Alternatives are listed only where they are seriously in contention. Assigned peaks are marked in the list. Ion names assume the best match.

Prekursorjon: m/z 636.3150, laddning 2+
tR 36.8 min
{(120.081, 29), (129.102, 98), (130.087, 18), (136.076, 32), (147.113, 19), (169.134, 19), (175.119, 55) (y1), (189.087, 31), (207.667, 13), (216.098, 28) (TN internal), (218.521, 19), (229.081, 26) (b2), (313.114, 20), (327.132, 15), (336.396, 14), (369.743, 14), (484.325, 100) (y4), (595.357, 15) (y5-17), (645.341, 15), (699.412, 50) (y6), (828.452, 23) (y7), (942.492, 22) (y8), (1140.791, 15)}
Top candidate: [+42.0106]-ADTNESQPVLR [99%]
Molecular formula: C52H86N16O21 | Theoretical neutral mass: 1270.6153 Da | Precursor mass error: +0.1 ppm | Intensity explained: 46% | Bond coverage: 6 of 10 | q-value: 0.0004 | Protein match: MICOS complex subunit MIC10 (AFUA_1G13195, A4D9K4)

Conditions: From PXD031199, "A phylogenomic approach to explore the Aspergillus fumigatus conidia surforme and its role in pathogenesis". Conditions of this sample: material: conidial surface peptides (trypsin shaving); medium: potato dextrose agar. The protease used was trypsin. The peptides were measured on Q Exactive HF.